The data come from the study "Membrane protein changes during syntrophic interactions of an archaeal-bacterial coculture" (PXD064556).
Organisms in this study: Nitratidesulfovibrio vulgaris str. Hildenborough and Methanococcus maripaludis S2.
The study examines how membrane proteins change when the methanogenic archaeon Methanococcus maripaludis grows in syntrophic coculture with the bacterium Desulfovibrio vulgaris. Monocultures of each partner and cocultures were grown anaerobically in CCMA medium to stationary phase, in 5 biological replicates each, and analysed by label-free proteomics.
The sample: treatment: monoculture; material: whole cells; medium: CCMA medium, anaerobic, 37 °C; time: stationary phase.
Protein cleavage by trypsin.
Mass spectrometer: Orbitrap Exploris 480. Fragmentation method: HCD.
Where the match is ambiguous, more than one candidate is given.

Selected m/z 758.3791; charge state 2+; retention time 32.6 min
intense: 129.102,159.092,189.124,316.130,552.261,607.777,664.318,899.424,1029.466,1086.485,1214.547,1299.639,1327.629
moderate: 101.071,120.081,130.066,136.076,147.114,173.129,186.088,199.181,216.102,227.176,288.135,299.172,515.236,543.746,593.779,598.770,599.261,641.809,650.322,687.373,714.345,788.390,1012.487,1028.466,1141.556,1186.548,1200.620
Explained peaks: y1-H2O 129.102; a2 173.129; immonium Y 136.076; immonium F 120.081; y1 147.114
Potential peptides:
1. SINYDNVLSFESK (about even, 60%)
Precursor neutral mass: 1514.744 Da